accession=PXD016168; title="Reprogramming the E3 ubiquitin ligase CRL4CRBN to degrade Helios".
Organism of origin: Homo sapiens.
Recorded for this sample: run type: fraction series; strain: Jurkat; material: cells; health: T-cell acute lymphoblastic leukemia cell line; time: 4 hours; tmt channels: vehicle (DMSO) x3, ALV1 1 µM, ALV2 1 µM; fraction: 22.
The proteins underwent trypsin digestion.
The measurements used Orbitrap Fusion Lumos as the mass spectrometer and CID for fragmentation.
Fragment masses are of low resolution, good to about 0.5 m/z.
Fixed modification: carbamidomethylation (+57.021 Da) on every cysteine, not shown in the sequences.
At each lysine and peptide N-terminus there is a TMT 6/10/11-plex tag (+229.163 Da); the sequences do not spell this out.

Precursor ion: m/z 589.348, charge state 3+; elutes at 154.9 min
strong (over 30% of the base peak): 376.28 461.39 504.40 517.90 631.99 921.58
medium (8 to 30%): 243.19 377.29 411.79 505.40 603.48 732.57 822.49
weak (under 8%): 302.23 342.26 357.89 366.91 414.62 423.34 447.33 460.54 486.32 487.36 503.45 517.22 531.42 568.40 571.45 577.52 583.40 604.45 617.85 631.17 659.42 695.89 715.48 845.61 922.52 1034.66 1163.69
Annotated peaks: 376.28 is y1, 504.40 is y2, 603.48 is y3, 302.23 is y3²⁺, 732.57 is y4, 366.91 is y4²⁺, 845.61 is y5, 423.34 is y5²⁺, 531.42 is b3, 659.42 is b4, 822.49 is b5, 411.79 is b5²⁺, 921.58 is b6, 461.39 is b6²⁺, 1034.66 is b7, 517.90 is b7²⁺, 1163.69 is b8, 631.99 is b9²⁺, 695.89 is b10²⁺, 486.32 is y2-H2O, 487.36 is y2-NH3, 503.45 is a3, 377.29 is y1 13C, 505.40 is y2 13C, 604.45 is y3 13C, 922.52 is b6 13C
Possible sequences: {"MVAQYVLEVQK": "secure"}
Modified residues: only the fixed ones
Calculated monoisotopic mass: 1765.0214 Da
Explained intensity: 93%
Cleavages seen: 8 of 10
Taxon: Homo sapiens
Precursor neutral mass: 1765.022 Da
Peptide ends: one end was not made by the enzyme
Residues whose order the peaks leave open: M1-A3